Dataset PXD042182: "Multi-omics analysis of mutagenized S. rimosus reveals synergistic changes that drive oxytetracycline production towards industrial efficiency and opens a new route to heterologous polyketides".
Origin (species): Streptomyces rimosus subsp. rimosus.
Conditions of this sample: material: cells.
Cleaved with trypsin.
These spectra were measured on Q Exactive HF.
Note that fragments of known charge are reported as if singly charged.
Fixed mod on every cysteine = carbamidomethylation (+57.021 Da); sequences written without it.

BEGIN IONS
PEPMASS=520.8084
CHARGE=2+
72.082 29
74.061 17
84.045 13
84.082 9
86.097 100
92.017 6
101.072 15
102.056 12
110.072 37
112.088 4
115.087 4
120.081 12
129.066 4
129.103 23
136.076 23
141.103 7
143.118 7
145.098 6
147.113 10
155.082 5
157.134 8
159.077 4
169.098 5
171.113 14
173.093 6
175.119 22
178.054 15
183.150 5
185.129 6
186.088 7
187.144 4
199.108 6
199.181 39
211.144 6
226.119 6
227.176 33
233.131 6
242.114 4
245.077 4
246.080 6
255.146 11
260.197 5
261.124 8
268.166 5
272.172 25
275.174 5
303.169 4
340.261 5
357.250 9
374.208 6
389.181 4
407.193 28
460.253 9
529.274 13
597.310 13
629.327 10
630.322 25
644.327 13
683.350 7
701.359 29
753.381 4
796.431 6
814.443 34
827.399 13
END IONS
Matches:
1. LLLATGAEPR | 99%
Modifications: none | Chemical formula: C46H81N13O14 | Monoisotopic mass: 1039.6026 Da | Bonds covered: 6 of 9 | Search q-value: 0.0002 | From protein: Rhodocoxin reductase (thcD1, A0ABY3Z934) | Residues: 107-116 | Protein's organism: Streptomyces rimosus | Precursor neutral mass: 1039.602 Da | Stretches of unproven order: G6-E8
Peak assignments: 175.12 y1 +R; 272.17 y2 +P; 529.27 y5 +GAE; 630.32 y6 +T; 701.36 y7 +A; 814.44 y8 +L; 227.18 b2 +LL; 340.26 b3 +L; 255.15 y2-NH3; 683.35 y7-H2O; 796.43 y8-H2O; 199.18 a2; 101.07 internal-GA-CO; 129.07 internal-GA; 145.10 internal-AT-CO; 155.08 internal-AT-H2O; 157.13 internal-LA-CO; 159.08 internal-TG; 173.09 internal-AT; 185.13 internal-LA; 74.06 imm T; 84.05 imm E-H2O; 86.10 imm L/I; 102.06 imm E; 112.09 imm R-NH3